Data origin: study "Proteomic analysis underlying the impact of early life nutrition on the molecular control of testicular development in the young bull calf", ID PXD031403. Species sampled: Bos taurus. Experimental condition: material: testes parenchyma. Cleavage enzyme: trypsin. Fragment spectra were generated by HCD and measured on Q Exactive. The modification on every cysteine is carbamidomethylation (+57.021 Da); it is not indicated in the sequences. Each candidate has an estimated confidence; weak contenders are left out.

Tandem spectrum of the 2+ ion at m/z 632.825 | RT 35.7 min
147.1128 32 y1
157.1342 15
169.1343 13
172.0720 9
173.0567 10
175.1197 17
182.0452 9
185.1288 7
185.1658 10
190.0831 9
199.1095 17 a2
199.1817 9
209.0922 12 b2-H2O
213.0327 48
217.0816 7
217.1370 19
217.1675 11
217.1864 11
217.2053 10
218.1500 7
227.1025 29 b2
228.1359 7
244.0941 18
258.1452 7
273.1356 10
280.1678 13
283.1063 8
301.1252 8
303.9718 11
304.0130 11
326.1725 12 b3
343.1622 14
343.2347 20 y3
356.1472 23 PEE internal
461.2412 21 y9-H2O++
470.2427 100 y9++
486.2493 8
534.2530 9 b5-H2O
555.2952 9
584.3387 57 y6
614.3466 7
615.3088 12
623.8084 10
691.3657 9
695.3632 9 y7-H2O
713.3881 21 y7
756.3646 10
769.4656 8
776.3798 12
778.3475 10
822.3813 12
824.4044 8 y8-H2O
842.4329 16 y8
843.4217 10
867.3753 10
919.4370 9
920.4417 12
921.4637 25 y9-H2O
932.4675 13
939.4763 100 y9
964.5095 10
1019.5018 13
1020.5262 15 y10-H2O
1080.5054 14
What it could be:
  EPVPEEPGSPVK	0.99
Modified residues: none
Monoisotopic mass: 1263.6347 Da
Matched intensity: 50%
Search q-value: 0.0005
Taxon: Bos taurus
Neutral mass: 1263.635 Da
Order not fixed by the main ion series: E1-P2, P7-S9, P10-V11